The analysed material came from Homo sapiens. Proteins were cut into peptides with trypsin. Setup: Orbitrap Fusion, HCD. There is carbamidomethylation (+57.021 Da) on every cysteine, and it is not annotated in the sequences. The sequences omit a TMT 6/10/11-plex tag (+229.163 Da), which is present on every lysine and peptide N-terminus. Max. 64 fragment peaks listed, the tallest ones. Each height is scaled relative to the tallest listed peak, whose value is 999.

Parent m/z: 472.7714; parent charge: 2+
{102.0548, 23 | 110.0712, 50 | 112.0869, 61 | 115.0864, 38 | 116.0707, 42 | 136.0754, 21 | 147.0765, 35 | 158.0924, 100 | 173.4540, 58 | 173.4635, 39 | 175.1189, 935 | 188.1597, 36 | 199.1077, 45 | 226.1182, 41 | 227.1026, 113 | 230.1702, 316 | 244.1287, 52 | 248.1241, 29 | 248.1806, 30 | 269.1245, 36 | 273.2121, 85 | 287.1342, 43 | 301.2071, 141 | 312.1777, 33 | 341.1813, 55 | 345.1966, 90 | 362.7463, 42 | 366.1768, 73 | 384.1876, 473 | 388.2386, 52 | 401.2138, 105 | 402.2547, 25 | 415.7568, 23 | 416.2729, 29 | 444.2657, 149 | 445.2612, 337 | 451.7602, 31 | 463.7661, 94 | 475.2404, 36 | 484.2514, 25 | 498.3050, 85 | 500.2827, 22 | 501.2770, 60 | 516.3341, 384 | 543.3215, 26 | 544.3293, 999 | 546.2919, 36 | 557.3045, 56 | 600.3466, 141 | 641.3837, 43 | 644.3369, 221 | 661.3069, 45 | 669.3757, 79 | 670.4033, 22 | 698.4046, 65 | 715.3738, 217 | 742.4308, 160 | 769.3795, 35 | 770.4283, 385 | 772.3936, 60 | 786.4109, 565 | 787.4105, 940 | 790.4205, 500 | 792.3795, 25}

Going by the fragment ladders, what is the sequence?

The neutral mass calculated from the precursor m/z 472.7714 and charge 2+ is 943.528 Da.

y ions in order from the C-terminus, measured from water plus a proton (19.018):
y1 175.1189: +156.1011 = R
y3 401.2138: +226.0949 = a mass that would fit E + P
y4 500.2827: +99.0689 = V
y5 557.3045: +57.0218 = G
y6 644.3369: +87.0324 = S
From the end of the y ladder to the whole peptide (MH+): 300.20 = A with the terminal +229.16

Starting from a proton (1.007), the b series reads from the N-terminus:
b1 301.2071: +300.1998 = A with the terminal +229.16
b2 388.2386: +87.0315 = S
b3 445.2612: +57.0226 = G
b4 544.3293: +99.0681 = V
b5 641.3837: +97.0544 = P
b6 770.4283: +129.0446 = E
Subtract the last b ion from the whole peptide (MH+, less water): 156.10 = R

matched_peptide = ASGVPER; calculated_mass = 943.529 Da.

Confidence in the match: almost certain
Matched peaks: b4 = 544.3293, y1 = 175.1189, y3-NH3 = 384.1876, b6 = 770.4283, a4 = 516.3341, b3 = 445.2612, intact tag = 230.1702, y6 = 644.3369, a6 = 742.4308, b1 = 301.2071, int(PE) = 227.1026, y3 = 401.2138, y1-NH3 = 158.0924, prec-H2O^2 = 463.7661, a1 = 273.2121, R-NH3 immonium = 112.0869, y5 = 557.3045, int(SGVP) = 341.1813, b2 = 388.2386, int(SGV) = 244.1287, int(PE-CO) = 199.1077, b5 = 641.3837, y2-NH3 = 287.1342, int(SGV-H2O) = 226.1182, E immonium = 102.0548, y4 = 500.2827